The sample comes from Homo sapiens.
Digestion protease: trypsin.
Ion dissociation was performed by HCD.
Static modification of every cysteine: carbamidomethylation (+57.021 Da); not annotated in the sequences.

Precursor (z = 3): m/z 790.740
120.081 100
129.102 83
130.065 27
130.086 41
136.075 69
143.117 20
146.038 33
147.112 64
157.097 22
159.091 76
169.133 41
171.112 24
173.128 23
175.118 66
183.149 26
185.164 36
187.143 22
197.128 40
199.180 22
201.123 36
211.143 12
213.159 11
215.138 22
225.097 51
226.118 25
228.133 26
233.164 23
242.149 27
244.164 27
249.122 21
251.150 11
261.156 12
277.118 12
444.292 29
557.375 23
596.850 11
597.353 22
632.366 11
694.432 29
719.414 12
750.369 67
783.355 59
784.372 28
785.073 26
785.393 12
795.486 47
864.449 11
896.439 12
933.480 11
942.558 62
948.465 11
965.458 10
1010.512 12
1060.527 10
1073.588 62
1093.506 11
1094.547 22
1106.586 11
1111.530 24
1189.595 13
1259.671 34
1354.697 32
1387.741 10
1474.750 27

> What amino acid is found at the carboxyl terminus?
Arginine, symbol R.

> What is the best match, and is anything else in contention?
HSLSTQEISQWMFTHIAVVR (secure)

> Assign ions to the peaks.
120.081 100 imm F
129.102 83 unknown
130.065 27 unknown
130.086 41 unknown
136.075 69 unknown
143.117 20 unknown
146.038 33 unknown
147.112 64 unknown
157.097 22 unknown
159.091 76 imm W
169.133 41 unknown
171.112 24 unknown
173.128 23 unknown
175.118 66 y(1)
183.149 26 unknown
185.164 36 unknown
187.143 22 unknown
197.128 40 unknown
199.180 22 unknown
201.123 36 unknown
211.143 12 unknown
213.159 11 unknown
215.138 22 unknown
225.097 51 b(2)
226.118 25 unknown
228.133 26 unknown
233.164 23 unknown
242.149 27 unknown
244.164 27 unknown
249.122 21 unknown
251.150 11 unknown
261.156 12 unknown
277.118 12 unknown
444.292 29 y(4)
557.375 23 y(5)
596.850 11 unknown
597.353 22 unknown
632.366 11 unknown
694.432 29 y(6)
719.414 12 unknown
750.369 67 unknown
783.355 59 b(7)
784.372 28 unknown
785.073 26 p-NH3(3+)
785.393 12 unknown
795.486 47 y(7)
864.449 11 unknown
896.439 12 b(8)
933.480 11 unknown
942.558 62 y(8)
948.465 11 unknown
965.458 10 b(9)-H2O
1010.512 12 unknown
1060.527 10 unknown
1073.588 62 y(9)
1093.506 11 b(10)-H2O
1094.547 22 unknown
1106.586 11 unknown
1111.530 24 b(10)
1189.595 13 unknown
1259.671 34 y(10)
1354.697 32 unknown
1387.741 10 y(11)
1474.750 27 y(12)

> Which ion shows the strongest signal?
The m/z 120.081 peak is imm F, meaning the immonium ion of phenylalanine.

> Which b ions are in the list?
b2, b7, b8 and b10.

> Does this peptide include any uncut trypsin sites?
Missed sites: 0.

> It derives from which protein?
WD repeat and FYVE domain-containing protein 3 (WDFY3, Q8IZQ1), residues 2300 to 2319.